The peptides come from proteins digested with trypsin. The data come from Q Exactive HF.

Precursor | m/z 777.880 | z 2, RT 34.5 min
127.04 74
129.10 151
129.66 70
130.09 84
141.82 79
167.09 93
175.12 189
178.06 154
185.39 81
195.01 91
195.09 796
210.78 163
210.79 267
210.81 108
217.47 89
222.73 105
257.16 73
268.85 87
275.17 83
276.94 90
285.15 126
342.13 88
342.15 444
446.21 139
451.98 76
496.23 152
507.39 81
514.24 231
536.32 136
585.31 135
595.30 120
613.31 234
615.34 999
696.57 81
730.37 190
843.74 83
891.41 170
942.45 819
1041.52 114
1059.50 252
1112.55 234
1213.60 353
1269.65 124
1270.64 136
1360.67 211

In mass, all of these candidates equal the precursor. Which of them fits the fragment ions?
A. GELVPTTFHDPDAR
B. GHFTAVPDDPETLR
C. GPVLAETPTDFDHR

B, GHFTAVPDDPETLR. Series b and y, matched ions: 2 for A, 12 for B and 1 for C.

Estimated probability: 99%
Ion assignments:
167.09 a2
175.12 y1
195.09 b2
342.15 b3
496.23 b5-H2O
514.24 b5
585.31 a6
595.30 b6-H2O
613.31 b6
615.34 y5
730.37 y6
942.45 y8
1041.52 y9
1112.55 y10
1213.60 y11
1360.67 y12